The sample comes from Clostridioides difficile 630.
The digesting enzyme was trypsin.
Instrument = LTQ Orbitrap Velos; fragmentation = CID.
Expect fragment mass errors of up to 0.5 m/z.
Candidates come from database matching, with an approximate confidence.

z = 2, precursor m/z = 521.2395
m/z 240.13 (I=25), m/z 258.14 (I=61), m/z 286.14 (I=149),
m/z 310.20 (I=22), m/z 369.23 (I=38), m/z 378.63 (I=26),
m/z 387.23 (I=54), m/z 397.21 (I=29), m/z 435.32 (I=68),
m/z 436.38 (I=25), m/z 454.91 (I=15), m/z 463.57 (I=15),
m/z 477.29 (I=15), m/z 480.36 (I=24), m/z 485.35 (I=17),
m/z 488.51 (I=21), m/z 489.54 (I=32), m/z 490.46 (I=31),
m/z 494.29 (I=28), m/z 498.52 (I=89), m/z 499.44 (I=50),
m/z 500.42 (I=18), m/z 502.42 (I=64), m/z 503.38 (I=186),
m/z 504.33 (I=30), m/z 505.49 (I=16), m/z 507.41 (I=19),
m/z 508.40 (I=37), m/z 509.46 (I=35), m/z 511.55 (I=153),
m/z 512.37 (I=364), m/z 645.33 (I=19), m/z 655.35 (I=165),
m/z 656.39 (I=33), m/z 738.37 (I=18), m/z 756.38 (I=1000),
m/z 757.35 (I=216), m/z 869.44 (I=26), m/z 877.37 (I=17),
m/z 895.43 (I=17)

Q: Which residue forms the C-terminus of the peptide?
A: K = lysine.

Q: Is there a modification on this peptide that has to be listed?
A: No, there is none to report.

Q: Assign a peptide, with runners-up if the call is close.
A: DGITEESYK (confidence 99%)

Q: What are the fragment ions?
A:
m/z 258.14: a3
m/z 286.14: b3
m/z 310.20: y2
m/z 369.23: b4-H2O
m/z 378.63: y6 2+
m/z 387.23: b4
m/z 397.21: y3
m/z 435.32: y7 2+
m/z 508.40: y4-H2O
m/z 512.37: prec-H2O 2+
m/z 645.33: b6
m/z 655.35: y5
m/z 656.39: y5 isotope
m/z 738.37: y6-H2O
m/z 756.38: y6
m/z 757.35: y6 isotope
m/z 869.44: y7
m/z 877.37: b8-H2O
m/z 895.43: b8

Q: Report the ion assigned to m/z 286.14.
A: The m/z 286.14 peak is b3, meaning the first 3 residues (DGI), charge 1+.

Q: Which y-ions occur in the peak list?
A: y2, y3, y5, y6 and y7.

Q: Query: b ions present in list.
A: b3, b4, b6 and b8.